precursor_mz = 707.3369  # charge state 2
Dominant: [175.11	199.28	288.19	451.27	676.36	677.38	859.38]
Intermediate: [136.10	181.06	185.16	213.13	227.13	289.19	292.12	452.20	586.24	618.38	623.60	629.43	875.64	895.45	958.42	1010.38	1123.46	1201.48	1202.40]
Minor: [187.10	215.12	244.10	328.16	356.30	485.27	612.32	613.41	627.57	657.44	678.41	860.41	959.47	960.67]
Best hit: VLDQVSDGDFYR (confidence 99%)
Elemental formula: C62H92N16O22 | Calculated mass: 1412.6572 Da | Explained intensity: 24% | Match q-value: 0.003 | Residues the ladder does not order: V1-L2, S6-D9, F10-Y11
Peak identities: y1 (175.11), y3 (485.27), y7 (859.38), y8 (958.42), y10 (1201.48), b2 (213.13), b3 (328.16), a2 (185.16), immonium Y (136.10), y7+i (860.41), y10+i (1202.40)

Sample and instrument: Enzyme used for proteolysis: trypsin. The instrument was Orbitrap Fusion, and the fragmentation method was HCD. Fragment m/z values are accurate only to about 0.5.